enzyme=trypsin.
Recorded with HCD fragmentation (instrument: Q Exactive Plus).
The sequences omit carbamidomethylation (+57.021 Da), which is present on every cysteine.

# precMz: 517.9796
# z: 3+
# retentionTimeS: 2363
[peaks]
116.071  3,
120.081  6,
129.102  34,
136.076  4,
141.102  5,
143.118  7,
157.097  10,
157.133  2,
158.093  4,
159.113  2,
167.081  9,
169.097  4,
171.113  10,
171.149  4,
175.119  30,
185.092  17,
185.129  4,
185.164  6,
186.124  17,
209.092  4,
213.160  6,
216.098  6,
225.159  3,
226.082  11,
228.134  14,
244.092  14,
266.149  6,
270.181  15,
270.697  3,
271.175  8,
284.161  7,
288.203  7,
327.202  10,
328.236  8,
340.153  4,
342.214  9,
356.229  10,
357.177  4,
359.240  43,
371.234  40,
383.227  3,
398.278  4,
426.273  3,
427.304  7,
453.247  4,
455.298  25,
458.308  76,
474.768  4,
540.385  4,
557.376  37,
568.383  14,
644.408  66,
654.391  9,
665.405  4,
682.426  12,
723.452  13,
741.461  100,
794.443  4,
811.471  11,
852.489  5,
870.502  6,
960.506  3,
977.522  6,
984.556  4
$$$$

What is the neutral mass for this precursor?
Evaluating 3 × (m/z − 1.00728) gives 1550.917 Da.

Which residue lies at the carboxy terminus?
Residue: arginine (R).

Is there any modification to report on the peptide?
Modifications to report: none.

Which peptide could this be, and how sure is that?
GKGIVLNEPSVVALR, 99%

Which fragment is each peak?
mz,ion
175.119,y1 +R
288.203,y2 +L
359.240,y3 +A
458.308,y4 +V
557.376,y5 +V
644.408,y6 +S
741.461,y7 +P
371.234,y7²⁺
870.502,y8 +E
984.556,y9 +N
186.124,b2 +GK
356.229,b4 +GI
455.298,b5 +V
568.383,b6 +L
682.426,b7 +N
811.471,b8 +E
158.093,y1-NH3
271.175,y2-NH3
342.214,y3-NH3
723.452,y7-H2O
852.489,y8-H2O
169.097,b2-NH3
794.443,b8-NH3
328.236,a4
427.304,a5
540.385,a6
143.118,int GI-CO
157.097,int PS-CO
157.133,int AL-CO
167.081,int PS-H2O
171.113,int GI
185.092,int PS
185.129,int AL
185.164,int IV-CO
213.160,int IV
216.098,int NE-CO
226.082,int NE-H2O
228.134,int LN
244.092,int NE
266.149,int PSV-H2O
270.181,int GIV
284.161,int PSV
327.202,int VLN
357.177,int LNE
383.227,int PSVV
398.278,int KGIV

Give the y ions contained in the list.
y1, y2, y3, y4, y5, y6, y7, y8 and y9.

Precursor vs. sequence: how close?
Theoretical m/z = 517.9788, thus error = +1.6 ppm.